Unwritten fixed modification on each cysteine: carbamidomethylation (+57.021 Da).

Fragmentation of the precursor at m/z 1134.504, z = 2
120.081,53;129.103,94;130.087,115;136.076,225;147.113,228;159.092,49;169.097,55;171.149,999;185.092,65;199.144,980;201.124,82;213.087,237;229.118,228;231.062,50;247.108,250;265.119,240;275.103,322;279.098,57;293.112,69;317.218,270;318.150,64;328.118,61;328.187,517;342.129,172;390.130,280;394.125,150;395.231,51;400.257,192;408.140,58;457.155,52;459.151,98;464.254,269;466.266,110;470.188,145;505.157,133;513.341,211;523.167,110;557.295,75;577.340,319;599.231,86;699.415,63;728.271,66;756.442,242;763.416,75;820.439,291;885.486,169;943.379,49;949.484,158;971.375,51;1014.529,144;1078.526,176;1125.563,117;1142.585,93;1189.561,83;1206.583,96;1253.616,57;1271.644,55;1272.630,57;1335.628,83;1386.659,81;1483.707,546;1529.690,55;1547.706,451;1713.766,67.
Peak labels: y1-H2O (129.103), y1-NH3 (130.087), imm(Y) (136.076), y1 (147.113), imm(W) (159.092), a2 (171.149), int DP-CO (185.092), b2 (199.144), int VE-CO (201.124), int DP (213.087), int VE (229.118), int DD (231.062), int EY-CO (265.119), int EY-H2O (275.103), int YD (279.098), int EY (293.112), y3 (317.218), int LM[+15.9949]G (318.150), b3 (328.187), int PDE (342.129), int EYD-H2O (390.130), int YDD (394.125), y4-CH4SO (400.257), int EYD (408.140), int DPDE (457.155), y4 (464.254), int PDEQ (470.188), y5-CH4SO (513.341), int EYDD (523.167), y5 (577.340), int PDEQE (599.231), y6-CH4SO (699.415), int PDEQEE (728.271), y7-CH4SO (756.442), y6 (763.416), y7 (820.439), y8-CH4SO (885.486), y8 (949.484), y9-CH4SO (1014.529), y9 (1078.526), y10-CH4SO (1142.585), y10-NH3 (1189.561), y10 (1206.583), y11 (1335.628), y12-CH4SO (1386.659), y13-CH4SO (1483.707), y13-H2O (1529.690), y13 (1547.706), y15-CH4SO (1713.766)
Call: VVEYDDPDEQEEGWLM[+15.9949]GIK
Estimated confidence: confident
Mods: oxidation on M16 | Molecular formula: C99H146N22O37S | Calculated monoisotopic mass: 2266.9940 Da | Share of listed intensity explained: 89% | Bonds covered: 13 of 18 | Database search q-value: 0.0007 | Residues the ladder does not order: Y4-D6, P7-D8, G17-I18

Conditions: The study's record names Spodoptera frugiperda and Trichoplusia ni. Sample conditions: strain: Sf21; material: cells; extract: tryptic peptides, high pH reversed-phase prefractionated; method: MaxQuant Andromeda peak list, HCD FTMS. The proteins had been digested by trypsin. Fragment m/z values are singly charged equivalents where a charge could be assigned, and as recorded otherwise.